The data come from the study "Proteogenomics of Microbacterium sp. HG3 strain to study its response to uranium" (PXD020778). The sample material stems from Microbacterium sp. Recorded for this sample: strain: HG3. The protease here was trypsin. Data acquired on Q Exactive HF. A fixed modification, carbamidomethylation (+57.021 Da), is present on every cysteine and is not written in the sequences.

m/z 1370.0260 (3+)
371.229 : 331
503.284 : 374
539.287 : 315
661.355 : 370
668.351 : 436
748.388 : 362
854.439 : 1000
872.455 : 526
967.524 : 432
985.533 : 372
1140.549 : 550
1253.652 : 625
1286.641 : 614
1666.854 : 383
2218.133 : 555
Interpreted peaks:
| m/z | ion |
|---|---|
| 503.284 | y5 |
| 661.355 | y7 |
| 748.388 | y8 |
| 1140.549 | y11 |
| 1253.652 | y12 |
| 2218.133 | y22 |
| 371.229 | b4 |
| 872.455 | b8 |
| 985.533 | b9 |
| 1666.854 | b16 |
| 854.439 | b8-H2O |
| 967.524 | b9-H2O |
Top hit: GTVLWDSLIATDPIPSSHPTPAADDLAIIQYTSGTTGTPK
Estimated confidence: 90%
Competing matches: none
PTMs: none; Chemical formula: C183H287N45O62; Explained intensity: 81%; Residues whose order the peaks leave open: G1-L4, W5-L8, A10-S16, S17-H18, P19-I28, Q30-T32, G34-T35, T36-K40